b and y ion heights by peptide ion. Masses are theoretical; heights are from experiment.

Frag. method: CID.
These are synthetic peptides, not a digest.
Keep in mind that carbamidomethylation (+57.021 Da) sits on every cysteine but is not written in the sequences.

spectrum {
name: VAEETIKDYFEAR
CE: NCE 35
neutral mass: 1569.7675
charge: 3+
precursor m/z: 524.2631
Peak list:
171.113 (7) <b2>
175.119 (1) <y1>
188.103 (1) <y3++>
246.156 (9) <y2>
261.637 (2) <y4++>
300.155 (2) <b3>
343.169 (2) <y5++>
375.199 (8) <y3>
386.216 (1) <b7++>
429.198 (2) <b4>
443.729 (4) <b8++>
464.730 (5) <y7++>
530.246 (1) <b5>
571.796 (9) <y9++>
598.795 (3) <b10++>
636.317 (15) <y10++>
643.330 (2) <b6>
663.317 (2) <b11++>
685.330 (2) <y5>
698.835 (1) <b12++>
700.838 (100) <y11++>
736.357 (45) <y12++>
771.425 (1) <b7>
800.357 (6) <y6>
886.452 (2) <b8>
928.452 (1) <y7>
1049.515 (1) <b9>
1196.583 (1) <b10>
}

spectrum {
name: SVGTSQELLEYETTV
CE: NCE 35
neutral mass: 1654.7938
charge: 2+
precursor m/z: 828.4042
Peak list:
320.182 (14) <y3>
345.177 (5) <b4>
432.209 (7) <b5>
449.224 (32) <y4>
560.267 (3) <b6>
612.288 (100) <y5>
689.310 (16) <b7>
741.330 (68) <y6>
802.394 (32) <b8>
854.414 (30) <y7>
915.478 (9) <b9>
967.498 (18) <y8>
1044.521 (20) <b10>
1096.541 (7) <y9>
1207.584 (17) <b11>
1311.631 (4) <y11>
1336.627 (14) <b12>
1469.701 (5) <y13>
1538.722 (1) <b14>
}

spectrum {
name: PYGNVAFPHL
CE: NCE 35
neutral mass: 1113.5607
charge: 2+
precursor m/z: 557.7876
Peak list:
261.123 (19) <b2>
269.161 (32) <y2>
318.145 (7) <b3>
342.197 (1) <y6++>
366.214 (58) <y3>
399.219 (26) <y7++>
432.188 (10) <b4>
492.240 (100) <b9++>
509.261 (2) <y9++>
513.282 (51) <y4>
531.256 (30) <b5>
584.319 (54) <y5>
602.293 (24) <b6>
683.388 (14) <y6>
749.362 (18) <b7>
797.430 (7) <y7>
846.414 (5) <b8>
854.452 (65) <y8>
983.473 (9) <b9>
1017.515 (12) <y9>
}

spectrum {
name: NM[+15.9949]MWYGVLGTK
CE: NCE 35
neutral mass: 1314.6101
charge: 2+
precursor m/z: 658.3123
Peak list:
248.160 (1) <y2>
259.171 (1) <y5++>
262.086 (40) <b2>
305.182 (16) <y3>
369.213 (1) <y7++>
393.126 (24) <b3>
418.266 (28) <y4>
462.253 (1) <y8++>
517.334 (5) <y5>
527.773 (8) <y9++>
574.356 (56) <y6>
579.205 (25) <b4>
601.291 (11) <y10++>
737.419 (69) <y7>
742.269 (17) <b5>
799.290 (3) <b6>
898.359 (12) <b7>
923.499 (68) <y8>
1011.443 (10) <b8>
1054.539 (100) <y9>
1068.464 (3) <b9>
1169.512 (7) <b10>
1201.574 (1) <y10>
}

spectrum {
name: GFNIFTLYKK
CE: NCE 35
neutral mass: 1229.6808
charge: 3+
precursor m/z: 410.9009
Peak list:
138.108 (1) <y2++>
147.113 (1) <y1>
205.097 (7) <b2>
219.639 (1) <y3++>
275.208 (1) <y2>
276.181 (1) <y4++>
319.140 (1) <b3>
326.705 (1) <y5++>
400.239 (6) <y6++>
432.224 (1) <b4>
438.271 (1) <y3>
456.781 (9) <y7++>
513.803 (100) <y8++>
542.795 (1) <b9++>
551.355 (1) <y4>
579.293 (1) <b5>
587.337 (1) <y9++>
652.403 (1) <y5>
680.340 (1) <b6>
793.424 (1) <b7>
799.471 (1) <y6>
912.555 (1) <y7>
956.488 (1) <b8>
}

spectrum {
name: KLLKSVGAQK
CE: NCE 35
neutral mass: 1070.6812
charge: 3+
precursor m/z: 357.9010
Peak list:
138.089 (1) <y2++>
147.113 (6) <y1>
178.139 (1) <b3++>
202.119 (1) <y4++>
242.186 (9) <b2>
251.653 (7) <y5++>
275.171 (2) <y2>
295.169 (5) <y6++>
335.237 (11) <b6++>
346.208 (85) <y3>
355.270 (1) <b3>
359.216 (1) <y7++>
363.747 (1) <b7++>
399.266 (7) <b8++>
403.230 (44) <y4>
415.758 (19) <y8++>
463.295 (5) <b9++>
472.300 (100) <y9++>
483.365 (17) <b4>
502.298 (7) <y5>
570.397 (1) <b5>
589.330 (7) <y6>
669.466 (1) <b6>
717.425 (4) <y7>
726.487 (1) <b7>
797.524 (1) <b8>
}

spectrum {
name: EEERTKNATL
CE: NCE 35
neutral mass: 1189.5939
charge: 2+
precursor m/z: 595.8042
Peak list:
233.150 (22) <y2>
259.092 (4) <b2>
304.187 (4) <y3>
387.193 (3) <b6++>
388.135 (2) <b3>
402.240 (10) <y7++>
418.230 (3) <y4>
444.215 (11) <b7++>
466.762 (100) <y8++>
479.733 (13) <b8++>
530.257 (45) <b9++>
531.283 (33) <y9++>
544.236 (10) <b4>
546.325 (5) <y5>
645.284 (11) <b5>
647.372 (9) <y6>
773.379 (37) <b6>
803.473 (6) <y7>
887.422 (12) <b7>
932.516 (9) <y8>
958.459 (29) <b8>
1059.506 (1) <b9>
}

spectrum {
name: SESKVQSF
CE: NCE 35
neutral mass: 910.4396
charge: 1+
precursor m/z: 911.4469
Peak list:
304.114 (4) <b3>
381.177 (3) <y3>
432.209 (27) <b4>
480.245 (3) <y4>
531.277 (100) <b5>
608.340 (11) <y5>
659.336 (72) <b6>
695.372 (68) <y6>
746.368 (66) <b7>
824.415 (1) <y7>
}

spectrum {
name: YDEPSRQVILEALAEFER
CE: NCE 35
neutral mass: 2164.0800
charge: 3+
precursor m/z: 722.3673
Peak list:
226.119 (1) <y3++>
279.098 (2) <b2>
304.162 (7) <y2>
382.701 (1) <y6++>
408.140 (1) <b3>
418.219 (1) <y7++>
451.230 (27) <y3>
488.230 (3) <b8++>
539.282 (3) <y9++>
544.772 (13) <b9++>
580.273 (58) <y4>
595.824 (3) <y10++>
601.314 (19) <b10++>
651.310 (81) <y5>
665.836 (31) <b11++>
701.354 (100) <b12++>
709.388 (1) <y12++>
757.896 (71) <b13++>
764.394 (30) <y6>
793.415 (77) <b14++>
830.954 (1) <y14++>
835.431 (15) <y7>
857.936 (42) <b15++>
876.385 (3) <b7>
879.481 (4) <y15++>
931.470 (21) <b16++>
944.002 (1) <y16++>
964.473 (14) <y8>
975.453 (5) <b8>
995.991 (29) <b17++>
1001.516 (1) <y17++>
1077.557 (5) <y9>
1088.537 (8) <b9>
1190.642 (1) <y10>
1201.621 (3) <b10>
1289.710 (1) <y11>
1330.664 (1) <b11>
1401.701 (1) <b12>
1514.785 (1) <b13>
}